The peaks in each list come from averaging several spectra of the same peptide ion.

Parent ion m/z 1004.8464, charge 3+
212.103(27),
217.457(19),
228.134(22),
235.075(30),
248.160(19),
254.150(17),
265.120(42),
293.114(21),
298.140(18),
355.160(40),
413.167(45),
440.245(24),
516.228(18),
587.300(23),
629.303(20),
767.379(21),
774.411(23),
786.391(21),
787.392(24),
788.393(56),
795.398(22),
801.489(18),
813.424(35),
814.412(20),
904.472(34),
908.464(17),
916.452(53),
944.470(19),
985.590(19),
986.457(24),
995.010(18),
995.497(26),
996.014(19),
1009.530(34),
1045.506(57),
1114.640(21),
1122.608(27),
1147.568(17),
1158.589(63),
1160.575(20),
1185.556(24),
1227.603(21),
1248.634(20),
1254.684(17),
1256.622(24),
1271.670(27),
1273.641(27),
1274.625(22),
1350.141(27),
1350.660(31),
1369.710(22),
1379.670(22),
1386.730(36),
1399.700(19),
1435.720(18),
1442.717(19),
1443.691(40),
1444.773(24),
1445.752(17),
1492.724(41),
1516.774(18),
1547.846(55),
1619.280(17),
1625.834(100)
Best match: NSKPFIAIN(deam)C(cam)GALPEQLLESELFGHAR
Match probability: 60%
Other contenders: N(deam)SKPFIAINC(cam)GALPEQLLESELFGHAR (prob. 30%)
Taxon: Escherichia coli
Explained peaks (first sequence): y(4)-NH3²⁺ at 212.103, PEQ internal at 355.160, y(4) at 440.245, y(5) at 587.300, b(12)-NH3²⁺ at 629.303, y(14)²⁺ at 813.424, y(8) at 916.452, y(9) at 1045.506, y(10) at 1158.589, b(11)-H2O at 1185.556, y(11)-NH3 at 1254.684, b(12)-H2O at 1256.622, y(11) at 1271.670, b(12) at 1274.625, b(13)-H2O at 1369.710, y(12) at 1399.700, y(14) at 1625.834

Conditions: Organism(s): Escherichia coli. Precursor fragmentation: HCD.